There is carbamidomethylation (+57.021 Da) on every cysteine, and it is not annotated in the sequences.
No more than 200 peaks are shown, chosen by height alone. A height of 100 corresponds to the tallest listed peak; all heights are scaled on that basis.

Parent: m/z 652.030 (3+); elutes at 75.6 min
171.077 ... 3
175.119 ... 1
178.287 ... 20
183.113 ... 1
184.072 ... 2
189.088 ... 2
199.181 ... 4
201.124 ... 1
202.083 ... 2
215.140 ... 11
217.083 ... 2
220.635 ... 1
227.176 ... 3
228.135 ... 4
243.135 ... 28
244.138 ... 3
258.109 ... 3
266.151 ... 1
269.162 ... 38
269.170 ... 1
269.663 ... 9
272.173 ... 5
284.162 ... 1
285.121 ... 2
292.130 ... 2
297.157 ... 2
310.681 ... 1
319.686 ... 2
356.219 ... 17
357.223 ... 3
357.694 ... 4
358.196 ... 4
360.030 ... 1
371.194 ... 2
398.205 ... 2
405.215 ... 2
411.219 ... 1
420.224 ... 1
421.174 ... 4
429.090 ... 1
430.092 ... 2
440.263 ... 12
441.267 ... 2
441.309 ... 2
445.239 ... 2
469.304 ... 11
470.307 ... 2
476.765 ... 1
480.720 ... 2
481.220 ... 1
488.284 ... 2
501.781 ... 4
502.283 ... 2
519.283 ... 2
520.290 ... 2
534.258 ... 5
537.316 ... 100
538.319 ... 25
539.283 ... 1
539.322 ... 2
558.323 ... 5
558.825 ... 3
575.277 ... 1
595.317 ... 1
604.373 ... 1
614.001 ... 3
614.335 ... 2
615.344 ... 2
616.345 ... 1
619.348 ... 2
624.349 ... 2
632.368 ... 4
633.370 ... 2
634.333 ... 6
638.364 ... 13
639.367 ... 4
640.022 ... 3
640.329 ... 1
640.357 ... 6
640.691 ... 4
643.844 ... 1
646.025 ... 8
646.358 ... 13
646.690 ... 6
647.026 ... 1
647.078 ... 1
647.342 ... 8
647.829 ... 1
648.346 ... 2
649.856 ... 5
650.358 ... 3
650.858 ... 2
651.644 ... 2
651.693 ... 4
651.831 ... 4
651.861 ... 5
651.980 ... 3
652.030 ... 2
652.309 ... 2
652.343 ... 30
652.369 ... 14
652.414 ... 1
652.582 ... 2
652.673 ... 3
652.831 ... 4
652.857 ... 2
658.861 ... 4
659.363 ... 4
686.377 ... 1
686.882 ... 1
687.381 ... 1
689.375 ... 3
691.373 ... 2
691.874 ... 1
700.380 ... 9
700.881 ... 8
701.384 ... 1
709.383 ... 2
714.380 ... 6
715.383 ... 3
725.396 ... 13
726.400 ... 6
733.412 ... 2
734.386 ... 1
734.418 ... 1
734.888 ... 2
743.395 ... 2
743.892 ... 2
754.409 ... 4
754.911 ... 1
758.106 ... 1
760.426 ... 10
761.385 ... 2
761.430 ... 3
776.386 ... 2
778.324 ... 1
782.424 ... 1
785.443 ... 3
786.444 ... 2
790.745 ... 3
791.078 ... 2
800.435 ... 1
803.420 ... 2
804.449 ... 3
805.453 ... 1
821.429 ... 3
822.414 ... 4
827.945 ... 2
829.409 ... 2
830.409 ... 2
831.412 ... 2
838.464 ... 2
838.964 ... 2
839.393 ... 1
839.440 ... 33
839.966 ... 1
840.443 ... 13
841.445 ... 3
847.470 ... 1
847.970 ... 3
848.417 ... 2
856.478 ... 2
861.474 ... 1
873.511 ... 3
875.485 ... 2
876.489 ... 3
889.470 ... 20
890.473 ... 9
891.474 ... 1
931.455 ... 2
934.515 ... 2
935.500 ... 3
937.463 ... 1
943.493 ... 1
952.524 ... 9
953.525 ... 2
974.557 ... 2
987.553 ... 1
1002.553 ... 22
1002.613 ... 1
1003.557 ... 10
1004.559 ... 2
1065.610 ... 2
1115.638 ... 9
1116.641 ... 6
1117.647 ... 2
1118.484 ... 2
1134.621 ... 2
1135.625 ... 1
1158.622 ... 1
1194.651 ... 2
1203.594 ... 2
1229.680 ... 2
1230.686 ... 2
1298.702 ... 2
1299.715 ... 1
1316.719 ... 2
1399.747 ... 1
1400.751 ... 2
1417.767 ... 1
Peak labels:
ion	m/z
y1+	175.119
y2+	272.173
y4+	440.263
y4++	220.635
y5+	537.316
y5++	269.162
y6+	638.364
y6++	319.686
y7+	725.396
y8+	839.440
y8++	420.224
y9+	952.524
y9++	476.765
y10+	1065.610
y11+	1194.651
y13++	743.395
y15++	856.478
y16+++	614.335
b2+	243.135
b3+	356.219
b4+	469.304
b5+	632.368
b6+	760.426
b7+	889.470
b8+	1002.553
b9+	1115.638
b10+	1229.680
b11+	1316.719
b12+	1417.767
y6-H2O++	310.681
y8-H2O+	821.429
y8-NH3+	822.414
y8-H2O++	411.219
y9-H2O+	934.515
y9-NH3+	935.500
y13-H2O++	734.386
y15-H2O++	847.470
y15-NH3++	847.970
b11-H2O+	1298.702
b12-H2O+	1399.747
a2+	215.140
a4+	441.309
a5+	604.373
a7+	861.474
a8+	974.557
parent-H2O+++	646.025
parent-NH3+++	646.358
parent+++	652.030
int. ST-H2O	171.077
int. NS-H2O	184.072
int. ST	189.088
int. II-CO	199.181
int. NS	202.083
int. II	227.176
int. IN	228.135
int. QE	258.109
int. PPA	266.151
int. YQ	292.130
int. QEL	371.194
int. IYQ	405.215
int. YQE	421.174
int. EIIY	519.283
int. IYQE	534.258
b2+ iso1	244.138
y5++ iso1	269.663
b3+ iso1	357.223
y4+ iso1	441.267
b4+ iso1	470.307
y5+ iso1	538.319
y5+ iso2	539.322
b5+ iso1	633.370
y6+ iso1	639.367
parent-NH3+++ iso1	646.690
parent-NH3+++ iso2	647.026
y7+ iso1	726.400
y13++ iso1	743.892
b6+ iso1	761.430
y8+ iso1	840.443
y8+ iso2	841.445
b7+ iso1	890.473
b7+ iso2	891.474
y9+ iso1	953.525
b8+ iso1	1003.557
b8+ iso2	1004.559
b9+ iso1	1116.641
b9+ iso2	1117.647
b10+ iso1	1230.686
b11-H2O+ iso1	1299.715
b12-H2O+ iso1	1400.751
Peptide call: LEIIYQELINSTPPAPR
Reliability: 0.99
Molecular formula: C89H144N22O27
From protein: Cell division protein ZapE (zapE, P64613)
Position in protein: 32-48
Species: Escherichia coli

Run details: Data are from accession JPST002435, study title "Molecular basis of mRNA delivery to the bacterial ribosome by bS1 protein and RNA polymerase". Sample organism: Escherichia coli. Recorded for this sample: fraction: peptide SEC fraction 8. The enzyme used for digestion was trypsin. Mass spectrometer: Orbitrap Fusion Lumos. Fragmentation method: HCD.